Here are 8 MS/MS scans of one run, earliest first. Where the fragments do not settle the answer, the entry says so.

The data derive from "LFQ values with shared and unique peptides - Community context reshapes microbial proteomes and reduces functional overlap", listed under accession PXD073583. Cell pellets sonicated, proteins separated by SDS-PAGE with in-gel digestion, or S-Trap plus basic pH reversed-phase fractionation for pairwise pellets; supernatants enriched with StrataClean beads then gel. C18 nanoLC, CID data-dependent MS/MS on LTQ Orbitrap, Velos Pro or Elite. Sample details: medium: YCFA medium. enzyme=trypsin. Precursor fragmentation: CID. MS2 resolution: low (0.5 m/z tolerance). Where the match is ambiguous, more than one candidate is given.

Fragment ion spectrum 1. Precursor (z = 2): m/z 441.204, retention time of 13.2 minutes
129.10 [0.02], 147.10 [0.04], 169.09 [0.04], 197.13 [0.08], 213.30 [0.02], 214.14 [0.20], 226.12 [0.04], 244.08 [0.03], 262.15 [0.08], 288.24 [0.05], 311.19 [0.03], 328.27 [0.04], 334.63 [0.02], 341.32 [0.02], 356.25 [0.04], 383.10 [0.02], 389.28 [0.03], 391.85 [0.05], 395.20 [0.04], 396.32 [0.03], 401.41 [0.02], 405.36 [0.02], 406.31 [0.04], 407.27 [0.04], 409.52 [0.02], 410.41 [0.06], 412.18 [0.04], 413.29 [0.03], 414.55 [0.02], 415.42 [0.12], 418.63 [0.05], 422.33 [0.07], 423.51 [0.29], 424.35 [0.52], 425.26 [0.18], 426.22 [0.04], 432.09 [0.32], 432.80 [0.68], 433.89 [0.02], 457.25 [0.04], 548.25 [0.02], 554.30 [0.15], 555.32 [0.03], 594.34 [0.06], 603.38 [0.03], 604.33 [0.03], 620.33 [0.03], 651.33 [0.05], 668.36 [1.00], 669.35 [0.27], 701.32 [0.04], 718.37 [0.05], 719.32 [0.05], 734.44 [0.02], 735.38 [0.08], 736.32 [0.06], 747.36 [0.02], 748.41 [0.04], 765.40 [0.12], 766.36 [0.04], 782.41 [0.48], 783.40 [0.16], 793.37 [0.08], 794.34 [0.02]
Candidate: VNNEYDK, 99%
Mods: none; Chemical formula: C37H56N10O15; Bonds covered: 6 of 6
Assigned peaks:
129.10 [0.02] <n/a>, 147.10 [0.04] <y1>, 169.09 [0.04] <n/a>, 197.13 [0.08] <b2-NH3>, 213.30 [0.02] <n/a>, 214.14 [0.20] <b2>, 226.12 [0.04] <n/a>, 244.08 [0.03] <n/a>, 262.15 [0.08] <y2>, 288.24 [0.05] <n/a>, 311.19 [0.03] <b3-NH3>, 328.27 [0.04] <b3>, 334.63 [0.02] <n/a>, 341.32 [0.02] <n/a>, 356.25 [0.04] <n/a>, 383.10 [0.02] <n/a>, 389.28 [0.03] <n/a>, 391.85 [0.05] <n/a>, 395.20 [0.04] <n/a>, 396.32 [0.03] <n/a>, 401.41 [0.02] <n/a>, 405.36 [0.02] <n/a>, 406.31 [0.04] <n/a>, 407.27 [0.04] <n/a>, 409.52 [0.02] <n/a>, 410.41 [0.06] <n/a>, 412.18 [0.04] <n/a>, 413.29 [0.03] <n/a>, 414.55 [0.02] <n/a>, 415.42 [0.12] <n/a>, 418.63 [0.05] <n/a>, 422.33 [0.07] <n/a>, 423.51 [0.29] <n/a>, 424.35 [0.52] <n/a>, 425.26 [0.18] <y3>, 426.22 [0.04] <y3 isotope>, 432.09 [0.32] <p-H2O 2+>, 432.80 [0.68] <n/a>, 433.89 [0.02] <n/a>, 457.25 [0.04] <b4>, 548.25 [0.02] <n/a>, 554.30 [0.15] <y4>, 555.32 [0.03] <y4 isotope>, 594.34 [0.06] <n/a>, 603.38 [0.03] <b5-NH3>, 604.33 [0.03] <n/a>, 620.33 [0.03] <b5>, 651.33 [0.05] <y5-NH3>, 668.36 [1.00] <y5>, 669.35 [0.27] <y5 isotope>, 701.32 [0.04] <n/a>, 718.37 [0.05] <b6-NH3>, 719.32 [0.05] <n/a>, 734.44 [0.02] <n/a>, 735.38 [0.08] <b6>, 736.32 [0.06] <n/a>, 747.36 [0.02] <n/a>, 748.41 [0.04] <n/a>, 765.40 [0.12] <y6-NH3>, 766.36 [0.04] <y6-NH3 isotope>, 782.41 [0.48] <y6>, 783.40 [0.16] <y6 isotope>, 793.37 [0.08] <n/a>, 794.34 [0.02] <n/a>

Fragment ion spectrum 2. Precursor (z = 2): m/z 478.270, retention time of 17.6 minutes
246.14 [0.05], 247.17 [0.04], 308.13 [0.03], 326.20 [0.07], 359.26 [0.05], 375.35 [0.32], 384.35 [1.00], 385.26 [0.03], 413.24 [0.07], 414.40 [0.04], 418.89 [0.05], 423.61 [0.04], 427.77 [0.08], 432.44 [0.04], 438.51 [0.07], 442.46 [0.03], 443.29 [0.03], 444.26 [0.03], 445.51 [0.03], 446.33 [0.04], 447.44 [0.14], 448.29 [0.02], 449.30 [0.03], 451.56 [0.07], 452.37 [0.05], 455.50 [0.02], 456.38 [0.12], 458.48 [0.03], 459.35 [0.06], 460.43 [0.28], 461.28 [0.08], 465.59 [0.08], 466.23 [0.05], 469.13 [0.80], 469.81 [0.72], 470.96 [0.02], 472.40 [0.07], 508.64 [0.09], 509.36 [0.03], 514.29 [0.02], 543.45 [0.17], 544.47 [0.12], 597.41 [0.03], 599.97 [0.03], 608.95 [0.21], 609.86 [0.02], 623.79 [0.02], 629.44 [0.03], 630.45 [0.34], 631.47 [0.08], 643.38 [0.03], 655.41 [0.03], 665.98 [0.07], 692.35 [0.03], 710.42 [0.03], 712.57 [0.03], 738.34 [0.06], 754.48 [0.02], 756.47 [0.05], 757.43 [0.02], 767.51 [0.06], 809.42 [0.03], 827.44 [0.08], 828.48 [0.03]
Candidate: TSHSAILAR, 99%
Mods: none; Chemical formula: C40H70N14O13; Bonds covered: 6 of 8
Assigned peaks:
246.14 [0.05] <y2>, 247.17 [0.04] <n/a>, 308.13 [0.03] <b3-H2O>, 326.20 [0.07] <b3>, 359.26 [0.05] <y3>, 375.35 [0.32] <y7-H2O 2+>, 384.35 [1.00] <y7 2+>, 385.26 [0.03] <n/a>, 413.24 [0.07] <b4>, 414.40 [0.04] <n/a>, 418.89 [0.05] <n/a>, 423.61 [0.04] <n/a>, 427.77 [0.08] <n/a>, 432.44 [0.04] <n/a>, 438.51 [0.07] <n/a>, 442.46 [0.03] <n/a>, 443.29 [0.03] <n/a>, 444.26 [0.03] <n/a>, 445.51 [0.03] <n/a>, 446.33 [0.04] <n/a>, 447.44 [0.14] <n/a>, 448.29 [0.02] <n/a>, 449.30 [0.03] <n/a>, 451.56 [0.07] <n/a>, 452.37 [0.05] <n/a>, 455.50 [0.02] <n/a>, 456.38 [0.12] <n/a>, 458.48 [0.03] <n/a>, 459.35 [0.06] <n/a>, 460.43 [0.28] <n/a>, 461.28 [0.08] <n/a>, 465.59 [0.08] <n/a>, 466.23 [0.05] <b5-H2O>, 469.13 [0.80] <p-H2O 2+>, 469.81 [0.72] <n/a>, 470.96 [0.02] <n/a>, 472.40 [0.07] <y4>, 508.64 [0.09] <n/a>, 509.36 [0.03] <n/a>, 514.29 [0.02] <n/a>, 543.45 [0.17] <y5>, 544.47 [0.12] <n/a>, 597.41 [0.03] <b6>, 599.97 [0.03] <n/a>, 608.95 [0.21] <n/a>, 609.86 [0.02] <n/a>, 623.79 [0.02] <n/a>, 629.44 [0.03] <n/a>, 630.45 [0.34] <y6>, 631.47 [0.08] <y6 isotope>, 643.38 [0.03] <n/a>, 655.41 [0.03] <n/a>, 665.98 [0.07] <n/a>, 692.35 [0.03] <b7-H2O>, 710.42 [0.03] <b7>, 712.57 [0.03] <n/a>, 738.34 [0.06] <n/a>, 754.48 [0.02] <n/a>, 756.47 [0.05] <n/a>, 757.43 [0.02] <n/a>, 767.51 [0.06] <y7>, 809.42 [0.03] <n/a>, 827.44 [0.08] <n/a>, 828.48 [0.03] <n/a>

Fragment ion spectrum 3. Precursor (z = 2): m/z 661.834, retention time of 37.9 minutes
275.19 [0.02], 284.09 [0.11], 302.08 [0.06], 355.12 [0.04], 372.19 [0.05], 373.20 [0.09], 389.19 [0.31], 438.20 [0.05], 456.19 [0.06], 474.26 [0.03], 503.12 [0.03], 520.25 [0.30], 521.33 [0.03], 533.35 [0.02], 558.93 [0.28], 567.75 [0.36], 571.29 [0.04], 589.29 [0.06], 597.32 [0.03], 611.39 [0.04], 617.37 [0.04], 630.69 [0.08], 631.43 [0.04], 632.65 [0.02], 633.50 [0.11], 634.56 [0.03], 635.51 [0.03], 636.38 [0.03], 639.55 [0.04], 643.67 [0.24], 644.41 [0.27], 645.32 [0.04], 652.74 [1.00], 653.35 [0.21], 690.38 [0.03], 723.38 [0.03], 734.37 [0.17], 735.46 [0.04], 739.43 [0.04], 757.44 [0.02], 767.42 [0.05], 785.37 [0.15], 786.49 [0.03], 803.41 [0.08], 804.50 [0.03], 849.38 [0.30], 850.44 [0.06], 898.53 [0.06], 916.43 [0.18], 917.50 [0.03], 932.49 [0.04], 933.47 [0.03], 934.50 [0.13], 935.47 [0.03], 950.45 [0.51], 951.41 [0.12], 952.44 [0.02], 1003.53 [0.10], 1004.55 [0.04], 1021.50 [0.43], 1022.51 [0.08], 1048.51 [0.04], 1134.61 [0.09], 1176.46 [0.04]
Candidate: TSIATDTIMNQK, 99%
Mods: none; Chemical formula: C54H95N15O21S; Bonds covered: 11 of 11
Assigned peaks:
275.19 [0.02] <y2>, 284.09 [0.11] <b3-H2O>, 302.08 [0.06] <b3>, 355.12 [0.04] <b4-H2O>, 372.19 [0.05] <y3-NH3>, 373.20 [0.09] <b4>, 389.19 [0.31] <y3>, 438.20 [0.05] <n/a>, 456.19 [0.06] <b5-H2O>, 474.26 [0.03] <b5>, 503.12 [0.03] <n/a>, 520.25 [0.30] <y4>, 521.33 [0.03] <y4 isotope>, 533.35 [0.02] <n/a>, 558.93 [0.28] <y10-H2O 2+>, 567.75 [0.36] <y10 2+>, 571.29 [0.04] <b6-H2O>, 589.29 [0.06] <b6>, 597.32 [0.03] <n/a>, 611.39 [0.04] <y11 2+>, 617.37 [0.04] <n/a>, 630.69 [0.08] <n/a>, 631.43 [0.04] <n/a>, 632.65 [0.02] <n/a>, 633.50 [0.11] <y5>, 634.56 [0.03] <y5 isotope>, 635.51 [0.03] <n/a>, 636.38 [0.03] <n/a>, 639.55 [0.04] <n/a>, 643.67 [0.24] <n/a>, 644.41 [0.27] <n/a>, 645.32 [0.04] <n/a>, 652.74 [1.00] <p-H2O 2+>, 653.35 [0.21] <n/a>, 690.38 [0.03] <b7>, 723.38 [0.03] <n/a>, 734.37 [0.17] <y6>, 735.46 [0.04] <y6 isotope>, 739.43 [0.04] <n/a>, 757.44 [0.02] <n/a>, 767.42 [0.05] <n/a>, 785.37 [0.15] <b8-H2O>, 786.49 [0.03] <b8-H2O isotope>, 803.41 [0.08] <b8>, 804.50 [0.03] <b8 isotope>, 849.38 [0.30] <y7>, 850.44 [0.06] <y7 isotope>, 898.53 [0.06] <n/a>, 916.43 [0.18] <b9-H2O>, 917.50 [0.03] <b9-H2O isotope>, 932.49 [0.04] <y8-H2O>, 933.47 [0.03] <n/a>, 934.50 [0.13] <b9>, 935.47 [0.03] <b9 isotope>, 950.45 [0.51] <y8>, 951.41 [0.12] <y8 isotope>, 952.44 [0.02] <n/a>, 1003.53 [0.10] <y9-H2O>, 1004.55 [0.04] <n/a>, 1021.50 [0.43] <y9>, 1022.51 [0.08] <y9 isotope>, 1048.51 [0.04] <b10>, 1134.61 [0.09] <y10>, 1176.46 [0.04] <b11>

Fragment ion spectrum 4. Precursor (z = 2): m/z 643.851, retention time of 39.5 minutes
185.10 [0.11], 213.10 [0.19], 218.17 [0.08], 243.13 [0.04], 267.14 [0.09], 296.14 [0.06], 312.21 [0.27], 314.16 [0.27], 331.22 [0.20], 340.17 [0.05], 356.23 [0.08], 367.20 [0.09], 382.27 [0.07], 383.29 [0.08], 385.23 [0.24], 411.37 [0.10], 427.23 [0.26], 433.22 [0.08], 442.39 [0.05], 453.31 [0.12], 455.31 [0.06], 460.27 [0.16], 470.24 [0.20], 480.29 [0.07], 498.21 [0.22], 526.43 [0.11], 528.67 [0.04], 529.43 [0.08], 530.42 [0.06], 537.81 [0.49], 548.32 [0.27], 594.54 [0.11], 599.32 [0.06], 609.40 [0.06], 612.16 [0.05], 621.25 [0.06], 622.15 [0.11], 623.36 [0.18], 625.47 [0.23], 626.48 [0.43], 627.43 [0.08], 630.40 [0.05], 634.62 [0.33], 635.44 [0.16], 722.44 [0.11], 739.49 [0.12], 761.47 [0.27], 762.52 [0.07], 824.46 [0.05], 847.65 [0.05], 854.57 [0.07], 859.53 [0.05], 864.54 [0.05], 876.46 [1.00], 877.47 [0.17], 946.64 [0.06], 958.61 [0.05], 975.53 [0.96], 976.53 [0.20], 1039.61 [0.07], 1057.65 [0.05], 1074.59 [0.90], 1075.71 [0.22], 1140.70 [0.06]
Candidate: VLVVDNVDNATK, 99%
Mods: none; Chemical formula: C55H95N15O20; Bonds covered: 9 of 11
Assigned peaks:
185.10 [0.11] <a2>, 213.10 [0.19] <b2>, 218.17 [0.08] <n/a>, 243.13 [0.04] <n/a>, 267.14 [0.09] <n/a>, 296.14 [0.06] <n/a>, 312.21 [0.27] <b3>, 314.16 [0.27] <n/a>, 331.22 [0.20] <n/a>, 340.17 [0.05] <n/a>, 356.23 [0.08] <n/a>, 367.20 [0.09] <n/a>, 382.27 [0.07] <n/a>, 383.29 [0.08] <a4>, 385.23 [0.24] <n/a>, 411.37 [0.10] <b4>, 427.23 [0.26] <n/a>, 433.22 [0.08] <y4>, 442.39 [0.05] <n/a>, 453.31 [0.12] <n/a>, 455.31 [0.06] <n/a>, 460.27 [0.16] <n/a>, 470.24 [0.20] <n/a>, 480.29 [0.07] <n/a>, 498.21 [0.22] <n/a>, 526.43 [0.11] <b5>, 528.67 [0.04] <n/a>, 529.43 [0.08] <n/a>, 530.42 [0.06] <n/a>, 537.81 [0.49] <y10 2+>, 548.32 [0.27] <y5>, 594.54 [0.11] <y11 2+>, 599.32 [0.06] <n/a>, 609.40 [0.06] <n/a>, 612.16 [0.05] <n/a>, 621.25 [0.06] <n/a>, 622.15 [0.11] <n/a>, 623.36 [0.18] <b6-NH3>, 625.47 [0.23] <n/a>, 626.48 [0.43] <n/a>, 627.43 [0.08] <n/a>, 630.40 [0.05] <y6-NH3>, 634.62 [0.33] <p-H2O 2+>, 635.44 [0.16] <n/a>, 722.44 [0.11] <b7-NH3>, 739.49 [0.12] <b7>, 761.47 [0.27] <y7>, 762.52 [0.07] <y7 isotope>, 824.46 [0.05] <n/a>, 847.65 [0.05] <n/a>, 854.57 [0.07] <b8>, 859.53 [0.05] <n/a>, 864.54 [0.05] <n/a>, 876.46 [1.00] <y8>, 877.47 [0.17] <y8 isotope>, 946.64 [0.06] <n/a>, 958.61 [0.05] <n/a>, 975.53 [0.96] <y9>, 976.53 [0.20] <y9 isotope>, 1039.61 [0.07] <b10>, 1057.65 [0.05] <y10-NH3>, 1074.59 [0.90] <y10>, 1075.71 [0.22] <y10 isotope>, 1140.70 [0.06] <b11>

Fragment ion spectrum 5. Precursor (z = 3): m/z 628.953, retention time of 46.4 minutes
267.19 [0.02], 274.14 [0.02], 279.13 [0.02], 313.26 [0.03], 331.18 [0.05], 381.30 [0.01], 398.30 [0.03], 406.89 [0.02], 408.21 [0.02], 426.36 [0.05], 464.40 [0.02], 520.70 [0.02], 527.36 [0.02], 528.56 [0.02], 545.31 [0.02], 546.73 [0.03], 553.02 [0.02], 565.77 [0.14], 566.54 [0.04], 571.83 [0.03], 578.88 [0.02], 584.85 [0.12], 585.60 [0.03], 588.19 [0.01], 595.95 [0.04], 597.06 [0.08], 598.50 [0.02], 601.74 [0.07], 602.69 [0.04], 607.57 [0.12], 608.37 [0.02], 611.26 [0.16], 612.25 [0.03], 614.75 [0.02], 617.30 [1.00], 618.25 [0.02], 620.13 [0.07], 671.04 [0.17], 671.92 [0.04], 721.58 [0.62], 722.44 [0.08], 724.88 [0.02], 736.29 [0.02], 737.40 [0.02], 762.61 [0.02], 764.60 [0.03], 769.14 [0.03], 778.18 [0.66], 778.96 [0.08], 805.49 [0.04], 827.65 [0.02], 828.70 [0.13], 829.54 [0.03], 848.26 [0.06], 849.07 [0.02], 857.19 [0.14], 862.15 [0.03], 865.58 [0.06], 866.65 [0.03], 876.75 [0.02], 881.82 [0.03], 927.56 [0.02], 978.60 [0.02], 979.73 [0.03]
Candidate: DGGTLTSNVIDM[Oxidation]HSMYK, 65% or DGGTLTSNVIDMHSM[Oxidation]YK, 35%
The fragments leave the site open.
Assigned peaks, assuming the first:
267.19 [0.02] <n/a>, 274.14 [0.02] <n/a>, 279.13 [0.02] <n/a>, 313.26 [0.03] <n/a>, 331.18 [0.05] <b4>, 381.30 [0.01] <n/a>, 398.30 [0.03] <n/a>, 406.89 [0.02] <n/a>, 408.21 [0.02] <n/a>, 426.36 [0.05] <n/a>, 464.40 [0.02] <n/a>, 520.70 [0.02] <n/a>, 527.36 [0.02] <n/a>, 528.56 [0.02] <n/a>, 545.31 [0.02] <n/a>, 546.73 [0.03] <n/a>, 553.02 [0.02] <n/a>, 565.77 [0.14] <y15-H2O 3+>, 566.54 [0.04] <n/a>, 571.83 [0.03] <n/a>, 578.88 [0.02] <n/a>, 584.85 [0.12] <y16-H2O 3+>, 585.60 [0.03] <n/a>, 588.19 [0.01] <n/a>, 595.95 [0.04] <n/a>, 597.06 [0.08] <n/a>, 598.50 [0.02] <n/a>, 601.74 [0.07] <n/a>, 602.69 [0.04] <n/a>, 607.57 [0.12] <n/a>, 608.37 [0.02] <n/a>, 611.26 [0.16] <b12 2+>, 612.25 [0.03] <n/a>, 614.75 [0.02] <n/a>, 617.30 [1.00] <n/a>, 618.25 [0.02] <n/a>, 620.13 [0.07] <n/a>, 671.04 [0.17] <y11 2+>, 671.92 [0.04] <n/a>, 721.58 [0.62] <y12 2+>, 722.44 [0.08] <n/a>, 724.88 [0.02] <n/a>, 736.29 [0.02] <n/a>, 737.40 [0.02] <n/a>, 762.61 [0.02] <n/a>, 764.60 [0.03] <n/a>, 769.14 [0.03] <n/a>, 778.18 [0.66] <y13 2+>, 778.96 [0.08] <n/a>, 805.49 [0.04] <n/a>, 827.65 [0.02] <n/a>, 828.70 [0.13] <y14 2+>, 829.54 [0.03] <n/a>, 848.26 [0.06] <n/a>, 849.07 [0.02] <n/a>, 857.19 [0.14] <y15 2+>, 862.15 [0.03] <n/a>, 865.58 [0.06] <n/a>, 866.65 [0.03] <n/a>, 876.75 [0.02] <n/a>, 881.82 [0.03] <n/a>, 927.56 [0.02] <n/a>, 978.60 [0.02] <n/a>, 979.73 [0.03] <n/a>

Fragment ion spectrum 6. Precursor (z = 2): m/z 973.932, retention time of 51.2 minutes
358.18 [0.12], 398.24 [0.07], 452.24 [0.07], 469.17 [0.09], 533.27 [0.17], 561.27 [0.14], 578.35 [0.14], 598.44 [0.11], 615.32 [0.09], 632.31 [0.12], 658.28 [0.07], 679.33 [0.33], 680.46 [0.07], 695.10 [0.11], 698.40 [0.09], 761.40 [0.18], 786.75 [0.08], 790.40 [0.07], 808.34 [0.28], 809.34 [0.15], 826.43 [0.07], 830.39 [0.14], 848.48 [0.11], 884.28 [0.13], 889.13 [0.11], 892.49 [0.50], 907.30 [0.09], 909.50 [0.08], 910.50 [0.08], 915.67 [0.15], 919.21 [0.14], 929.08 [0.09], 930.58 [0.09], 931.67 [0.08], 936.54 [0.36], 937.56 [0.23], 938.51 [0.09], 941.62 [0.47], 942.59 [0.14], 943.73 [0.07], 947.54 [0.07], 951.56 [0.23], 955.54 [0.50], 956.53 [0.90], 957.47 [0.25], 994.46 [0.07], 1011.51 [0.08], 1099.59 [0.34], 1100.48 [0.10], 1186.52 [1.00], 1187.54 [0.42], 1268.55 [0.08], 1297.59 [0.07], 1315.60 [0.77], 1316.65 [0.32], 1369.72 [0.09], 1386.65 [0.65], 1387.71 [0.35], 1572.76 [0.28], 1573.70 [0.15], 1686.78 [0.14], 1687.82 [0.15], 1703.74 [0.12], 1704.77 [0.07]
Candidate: YPNWAESYQETGYNPK, 99%
Mods: none; Chemical formula: C89H119N21O29; Bonds covered: 12 of 15
Assigned peaks:
358.18 [0.12] <b3-NH3 or y3>, 398.24 [0.07] <n/a>, 452.24 [0.07] <n/a>, 469.17 [0.09] <n/a>, 533.27 [0.17] <a4>, 561.27 [0.14] <b4>, 578.35 [0.14] <y5>, 598.44 [0.11] <n/a>, 615.32 [0.09] <b5-NH3>, 632.31 [0.12] <b5>, 658.28 [0.07] <y11 2+>, 679.33 [0.33] <y6>, 680.46 [0.07] <y6 isotope>, 695.10 [0.11] <n/a>, 698.40 [0.09] <n/a>, 761.40 [0.18] <b6>, 786.75 [0.08] <n/a>, 790.40 [0.07] <y7-H2O>, 808.34 [0.28] <y7>, 809.34 [0.15] <y7 isotope>, 826.43 [0.07] <n/a>, 830.39 [0.14] <b7-H2O>, 848.48 [0.11] <b7>, 884.28 [0.13] <n/a>, 889.13 [0.11] <n/a>, 892.49 [0.50] <y15 2+>, 907.30 [0.09] <n/a>, 909.50 [0.08] <n/a>, 910.50 [0.08] <n/a>, 915.67 [0.15] <n/a>, 919.21 [0.14] <n/a>, 929.08 [0.09] <n/a>, 930.58 [0.09] <n/a>, 931.67 [0.08] <n/a>, 936.54 [0.36] <y8>, 937.56 [0.23] <y8 isotope>, 938.51 [0.09] <n/a>, 941.62 [0.47] <n/a>, 942.59 [0.14] <n/a>, 943.73 [0.07] <n/a>, 947.54 [0.07] <n/a>, 951.56 [0.23] <n/a>, 955.54 [0.50] <n/a>, 956.53 [0.90] <n/a>, 957.47 [0.25] <n/a>, 994.46 [0.07] <b8-NH3>, 1011.51 [0.08] <b8>, 1099.59 [0.34] <y9>, 1100.48 [0.10] <y9 isotope>, 1186.52 [1.00] <y10>, 1187.54 [0.42] <y10 isotope>, 1268.55 [0.08] <b10>, 1297.59 [0.07] <y11-H2O>, 1315.60 [0.77] <y11>, 1316.65 [0.32] <y11 isotope>, 1369.72 [0.09] <b11 or y12-NH3>, 1386.65 [0.65] <y12>, 1387.71 [0.35] <y12 isotope>, 1572.76 [0.28] <y13>, 1573.70 [0.15] <y13 isotope>, 1686.78 [0.14] <y14>, 1687.82 [0.15] <y14 isotope>, 1703.74 [0.12] <b14>, 1704.77 [0.07] <b14 isotope>

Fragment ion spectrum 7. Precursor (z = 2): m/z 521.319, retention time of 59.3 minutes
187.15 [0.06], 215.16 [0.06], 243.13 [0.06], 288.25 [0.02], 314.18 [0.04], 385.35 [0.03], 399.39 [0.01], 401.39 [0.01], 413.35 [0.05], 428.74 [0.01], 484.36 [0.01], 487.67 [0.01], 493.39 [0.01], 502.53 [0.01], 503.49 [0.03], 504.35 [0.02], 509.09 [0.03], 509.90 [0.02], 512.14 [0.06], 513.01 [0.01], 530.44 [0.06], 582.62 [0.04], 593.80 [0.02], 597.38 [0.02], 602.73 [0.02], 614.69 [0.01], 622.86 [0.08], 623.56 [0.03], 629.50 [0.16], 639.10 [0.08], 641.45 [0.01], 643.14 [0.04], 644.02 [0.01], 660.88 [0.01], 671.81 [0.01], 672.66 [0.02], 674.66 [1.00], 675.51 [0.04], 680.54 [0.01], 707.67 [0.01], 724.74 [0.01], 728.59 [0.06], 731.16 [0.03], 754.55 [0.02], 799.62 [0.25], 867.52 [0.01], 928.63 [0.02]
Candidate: IEAVVELIR, 99%
Mods: none; Chemical formula: C47H84N12O14; Bonds covered: 6 of 8
Assigned peaks:
187.15 [0.06] <n/a>, 215.16 [0.06] <a2>, 243.13 [0.06] <b2>, 288.25 [0.02] <n/a>, 314.18 [0.04] <b3>, 385.35 [0.03] <a4>, 399.39 [0.01] <n/a>, 401.39 [0.01] <y3>, 413.35 [0.05] <b4>, 428.74 [0.01] <n/a>, 484.36 [0.01] <n/a>, 487.67 [0.01] <n/a>, 493.39 [0.01] <n/a>, 502.53 [0.01] <n/a>, 503.49 [0.03] <n/a>, 504.35 [0.02] <n/a>, 509.09 [0.03] <n/a>, 509.90 [0.02] <n/a>, 512.14 [0.06] <n/a>, 513.01 [0.01] <n/a>, 530.44 [0.06] <y4>, 582.62 [0.04] <n/a>, 593.80 [0.02] <n/a>, 597.38 [0.02] <n/a>, 602.73 [0.02] <n/a>, 614.69 [0.01] <n/a>, 622.86 [0.08] <n/a>, 623.56 [0.03] <b6-H2O>, 629.50 [0.16] <y5>, 639.10 [0.08] <n/a>, 641.45 [0.01] <b6>, 643.14 [0.04] <n/a>, 644.02 [0.01] <n/a>, 660.88 [0.01] <n/a>, 671.81 [0.01] <n/a>, 672.66 [0.02] <n/a>, 674.66 [1.00] <n/a>, 675.51 [0.04] <n/a>, 680.54 [0.01] <n/a>, 707.67 [0.01] <n/a>, 724.74 [0.01] <n/a>, 728.59 [0.06] <y6>, 731.16 [0.03] <n/a>, 754.55 [0.02] <b7>, 799.62 [0.25] <y7>, 867.52 [0.01] <n/a>, 928.63 [0.02] <n/a>

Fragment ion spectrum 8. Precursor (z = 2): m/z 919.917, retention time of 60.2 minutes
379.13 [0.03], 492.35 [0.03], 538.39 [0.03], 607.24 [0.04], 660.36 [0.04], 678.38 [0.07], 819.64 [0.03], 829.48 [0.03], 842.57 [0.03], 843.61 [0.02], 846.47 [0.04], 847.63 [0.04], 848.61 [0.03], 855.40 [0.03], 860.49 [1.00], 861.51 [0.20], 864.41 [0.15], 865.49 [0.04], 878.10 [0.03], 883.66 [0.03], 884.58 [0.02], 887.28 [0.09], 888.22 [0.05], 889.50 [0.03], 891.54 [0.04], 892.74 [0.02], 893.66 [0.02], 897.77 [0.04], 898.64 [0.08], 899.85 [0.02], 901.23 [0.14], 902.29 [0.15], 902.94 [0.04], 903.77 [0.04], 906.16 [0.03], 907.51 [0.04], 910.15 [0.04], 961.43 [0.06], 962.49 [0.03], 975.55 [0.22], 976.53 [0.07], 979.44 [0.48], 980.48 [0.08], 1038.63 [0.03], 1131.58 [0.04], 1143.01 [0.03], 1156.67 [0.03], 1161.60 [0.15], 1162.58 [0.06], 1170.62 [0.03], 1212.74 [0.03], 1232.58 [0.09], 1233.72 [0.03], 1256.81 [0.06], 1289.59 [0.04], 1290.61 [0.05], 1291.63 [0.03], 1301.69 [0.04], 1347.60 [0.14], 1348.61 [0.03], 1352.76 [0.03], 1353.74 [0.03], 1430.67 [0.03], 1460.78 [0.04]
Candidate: YSQIDAWDPPQEFDK, 99%
Mods: none; Chemical formula: C84H115N19O28; Bonds covered: 8 of 14
Assigned peaks:
379.13 [0.03] <b3>, 492.35 [0.03] <b4>, 538.39 [0.03] <y4>, 607.24 [0.04] <b5>, 660.36 [0.04] <b6-H2O>, 678.38 [0.07] <b6>, 819.64 [0.03] <n/a>, 829.48 [0.03] <n/a>, 842.57 [0.03] <n/a>, 843.61 [0.02] <n/a>, 846.47 [0.04] <b7-H2O>, 847.63 [0.04] <n/a>, 848.61 [0.03] <n/a>, 855.40 [0.03] <n/a>, 860.49 [1.00] <y7>, 861.51 [0.20] <y7 isotope>, 864.41 [0.15] <b7>, 865.49 [0.04] <b7 isotope>, 878.10 [0.03] <n/a>, 883.66 [0.03] <n/a>, 884.58 [0.02] <n/a>, 887.28 [0.09] <n/a>, 888.22 [0.05] <n/a>, 889.50 [0.03] <n/a>, 891.54 [0.04] <n/a>, 892.74 [0.02] <n/a>, 893.66 [0.02] <n/a>, 897.77 [0.04] <n/a>, 898.64 [0.08] <n/a>, 899.85 [0.02] <n/a>, 901.23 [0.14] <n/a>, 902.29 [0.15] <n/a>, 902.94 [0.04] <n/a>, 903.77 [0.04] <n/a>, 906.16 [0.03] <n/a>, 907.51 [0.04] <n/a>, 910.15 [0.04] <n/a>, 961.43 [0.06] <b8-H2O>, 962.49 [0.03] <n/a>, 975.55 [0.22] <y8>, 976.53 [0.07] <y8 isotope>, 979.44 [0.48] <b8>, 980.48 [0.08] <b8 isotope>, 1038.63 [0.03] <n/a>, 1131.58 [0.04] <n/a>, 1143.01 [0.03] <n/a>, 1156.67 [0.03] <n/a>, 1161.60 [0.15] <y9>, 1162.58 [0.06] <y9 isotope>, 1170.62 [0.03] <n/a>, 1212.74 [0.03] <n/a>, 1232.58 [0.09] <y10>, 1233.72 [0.03] <y10 isotope>, 1256.81 [0.06] <n/a>, 1289.59 [0.04] <n/a>, 1290.61 [0.05] <n/a>, 1291.63 [0.03] <n/a>, 1301.69 [0.04] <b11>, 1347.60 [0.14] <y11>, 1348.61 [0.03] <y11 isotope>, 1352.76 [0.03] <n/a>, 1353.74 [0.03] <n/a>, 1430.67 [0.03] <b12>, 1460.78 [0.04] <y12>